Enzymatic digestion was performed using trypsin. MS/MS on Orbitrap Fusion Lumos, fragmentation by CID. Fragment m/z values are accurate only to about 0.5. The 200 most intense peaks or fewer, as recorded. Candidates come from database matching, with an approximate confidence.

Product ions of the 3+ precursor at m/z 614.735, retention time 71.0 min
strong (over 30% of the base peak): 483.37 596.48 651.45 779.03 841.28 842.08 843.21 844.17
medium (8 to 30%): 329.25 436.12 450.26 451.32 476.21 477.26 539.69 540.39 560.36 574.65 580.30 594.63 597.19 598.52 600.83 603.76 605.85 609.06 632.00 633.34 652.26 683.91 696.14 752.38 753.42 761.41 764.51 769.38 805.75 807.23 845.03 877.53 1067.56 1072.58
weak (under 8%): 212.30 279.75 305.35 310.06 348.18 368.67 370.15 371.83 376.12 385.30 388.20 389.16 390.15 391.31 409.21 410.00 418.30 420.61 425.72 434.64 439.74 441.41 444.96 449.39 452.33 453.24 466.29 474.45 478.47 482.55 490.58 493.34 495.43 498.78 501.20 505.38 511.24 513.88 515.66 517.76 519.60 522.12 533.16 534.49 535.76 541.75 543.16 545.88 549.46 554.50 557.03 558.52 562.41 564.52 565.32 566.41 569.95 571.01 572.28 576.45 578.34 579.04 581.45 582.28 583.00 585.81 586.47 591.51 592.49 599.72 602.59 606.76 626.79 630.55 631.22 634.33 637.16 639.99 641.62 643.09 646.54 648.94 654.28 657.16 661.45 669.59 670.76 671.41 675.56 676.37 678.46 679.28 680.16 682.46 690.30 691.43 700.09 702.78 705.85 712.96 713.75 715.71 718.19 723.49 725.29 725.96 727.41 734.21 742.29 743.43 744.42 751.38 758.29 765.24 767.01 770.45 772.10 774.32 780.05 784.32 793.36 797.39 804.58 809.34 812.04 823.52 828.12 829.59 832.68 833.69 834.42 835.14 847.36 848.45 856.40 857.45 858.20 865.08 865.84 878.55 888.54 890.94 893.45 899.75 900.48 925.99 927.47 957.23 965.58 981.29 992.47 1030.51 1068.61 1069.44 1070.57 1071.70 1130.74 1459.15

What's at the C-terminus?
Lysine, symbol K.

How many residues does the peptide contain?
8 residues in total.

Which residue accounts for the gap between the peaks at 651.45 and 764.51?
Peak-to-peak difference 113.06; matches leucine or isoleucine (L/I), residue mass 113.08.

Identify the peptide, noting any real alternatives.
  [TMTpro]-LK[TMTpro]DLLAEK[TMTpro] (confidence 0.99)

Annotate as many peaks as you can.
418.30 = b1; 451.32 = y1; 452.33 = y1 isotope; 483.37 = b3++; 539.69 = b4++; 580.30 = y2; 581.45 = y2 isotope; 596.48 = b5++; 609.06 = precursor-H2O+++; 632.00 = b6++; 633.34 = y3-H2O; 651.45 = y3; 652.26 = y3 isotope; 764.51 = y4; 877.53 = y5; 878.55 = y5 isotope; 965.58 = b3

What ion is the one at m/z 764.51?
m/z 764.51 is identified as y4, representing the last 4 residues (LAEK), charge 1+.

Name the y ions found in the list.
y1, y2, y3, y4 and y5.

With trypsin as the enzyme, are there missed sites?
missed=1; after K2.

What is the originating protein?
Kinesin-like protein KIF16B (KIF16B, Q96L93), residues 669 to 676.